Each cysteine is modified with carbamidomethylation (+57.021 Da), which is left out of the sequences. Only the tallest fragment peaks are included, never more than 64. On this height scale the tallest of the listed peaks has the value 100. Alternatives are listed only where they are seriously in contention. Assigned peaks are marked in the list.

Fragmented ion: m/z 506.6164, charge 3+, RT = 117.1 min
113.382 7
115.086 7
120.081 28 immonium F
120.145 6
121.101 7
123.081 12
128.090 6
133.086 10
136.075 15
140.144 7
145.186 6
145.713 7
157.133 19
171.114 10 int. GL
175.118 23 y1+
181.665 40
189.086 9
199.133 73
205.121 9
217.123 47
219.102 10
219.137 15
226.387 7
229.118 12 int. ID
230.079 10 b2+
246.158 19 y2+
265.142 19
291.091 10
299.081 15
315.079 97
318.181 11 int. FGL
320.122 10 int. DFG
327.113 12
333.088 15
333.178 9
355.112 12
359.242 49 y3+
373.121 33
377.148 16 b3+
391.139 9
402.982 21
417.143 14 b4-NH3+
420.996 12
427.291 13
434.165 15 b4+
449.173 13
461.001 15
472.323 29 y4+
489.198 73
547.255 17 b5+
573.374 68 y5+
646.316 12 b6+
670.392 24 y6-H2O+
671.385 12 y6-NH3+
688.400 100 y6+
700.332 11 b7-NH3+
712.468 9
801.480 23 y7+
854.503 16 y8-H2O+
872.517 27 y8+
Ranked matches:
* NDFGLVAIDTLLAR (0.99)
PTMs: none
Intensity explained: 44%
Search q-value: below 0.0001

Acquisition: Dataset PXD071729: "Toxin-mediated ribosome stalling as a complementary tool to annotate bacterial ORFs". Biological source: Mycobacterium tuberculosis H37Rv. Cleavage enzyme: trypsin. Note that the instrument was Orbitrap Eclipse.